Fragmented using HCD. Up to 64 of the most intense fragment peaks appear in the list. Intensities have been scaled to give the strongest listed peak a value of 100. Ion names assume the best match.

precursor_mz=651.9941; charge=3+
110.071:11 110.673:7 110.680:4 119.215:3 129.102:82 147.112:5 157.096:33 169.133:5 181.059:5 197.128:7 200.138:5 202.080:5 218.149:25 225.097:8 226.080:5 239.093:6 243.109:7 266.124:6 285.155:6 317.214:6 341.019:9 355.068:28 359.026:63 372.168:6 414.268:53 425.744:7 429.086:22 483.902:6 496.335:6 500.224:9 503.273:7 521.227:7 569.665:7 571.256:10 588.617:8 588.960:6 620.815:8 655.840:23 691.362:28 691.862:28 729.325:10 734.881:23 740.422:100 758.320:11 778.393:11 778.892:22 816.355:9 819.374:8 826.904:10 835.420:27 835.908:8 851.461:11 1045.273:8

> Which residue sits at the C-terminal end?
Lysine, written K.

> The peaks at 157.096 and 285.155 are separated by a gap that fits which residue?
Taking the difference yields 128.059, in agreement with glutamine (Q), residue mass 128.059.

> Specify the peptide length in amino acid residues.
18 residues.

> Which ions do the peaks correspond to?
{"110.071": "imm H", "129.102": "a1+", "147.112": "y1+", "157.096": "b1+", "169.133": "internal PV-CO", "197.128": "internal PV", "200.138": "y2-H2O+", "202.080": "internal NS", "218.149": "y2+", "243.109": "internal QN", "266.124": "internal HQ", "285.155": "b2+", "317.214": "y3+", "414.268": "y4+", "425.744": "y8-H2O++", "500.224": "internal SFHQ", "503.273": "y9++", "655.840": "y12++", "691.362": "y13++", "691.862": "y13++ isotope", "734.881": "y14++", "740.422": "y7+", "778.393": "y15++", "819.374": "b15++", "826.904": "y16-NH3++", "835.420": "y16++", "851.461": "y8-NH3+"}

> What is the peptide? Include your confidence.
(+43.01)-LQNSSAASFHQPTQPVAK, probability 99%

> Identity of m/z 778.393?
m/z 778.393 corresponds to y15++, i.e. the last 15 residues (SSAASFHQPTQPVAK), charge 2+.